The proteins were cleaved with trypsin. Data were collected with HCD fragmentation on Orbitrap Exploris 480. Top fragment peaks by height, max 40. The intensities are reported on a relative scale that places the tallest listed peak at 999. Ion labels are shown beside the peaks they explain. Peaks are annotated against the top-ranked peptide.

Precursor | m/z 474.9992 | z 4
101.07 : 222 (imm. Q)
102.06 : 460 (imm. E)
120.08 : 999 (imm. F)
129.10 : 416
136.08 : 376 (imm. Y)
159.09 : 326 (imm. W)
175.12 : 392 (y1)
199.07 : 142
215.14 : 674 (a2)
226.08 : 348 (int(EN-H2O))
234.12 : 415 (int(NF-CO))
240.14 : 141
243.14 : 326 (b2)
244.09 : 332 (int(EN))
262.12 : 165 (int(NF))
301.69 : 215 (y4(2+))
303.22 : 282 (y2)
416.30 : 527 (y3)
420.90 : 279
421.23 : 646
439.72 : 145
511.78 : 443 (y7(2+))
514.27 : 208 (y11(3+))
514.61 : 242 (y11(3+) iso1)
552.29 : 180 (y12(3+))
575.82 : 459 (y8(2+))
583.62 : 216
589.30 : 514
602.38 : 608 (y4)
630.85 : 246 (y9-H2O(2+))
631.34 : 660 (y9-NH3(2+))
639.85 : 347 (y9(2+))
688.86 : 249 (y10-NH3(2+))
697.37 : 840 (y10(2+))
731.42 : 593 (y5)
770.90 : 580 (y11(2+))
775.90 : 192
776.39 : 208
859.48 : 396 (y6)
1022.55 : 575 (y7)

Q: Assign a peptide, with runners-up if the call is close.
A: IENFDQKYQEWLKR (99%)

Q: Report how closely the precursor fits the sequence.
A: The error is +7.7 ppm relative to the theoretical m/z of 474.9955.

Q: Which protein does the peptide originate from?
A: DNA-directed RNA polymerase subunit alpha (rpoA, A0A4P6HMG9, Solidesulfovibrio carbinolicus), residues 328 to 341.

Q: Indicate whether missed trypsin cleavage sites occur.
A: The sequence shows 2: after K7 and K13.

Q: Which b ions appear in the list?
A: b2.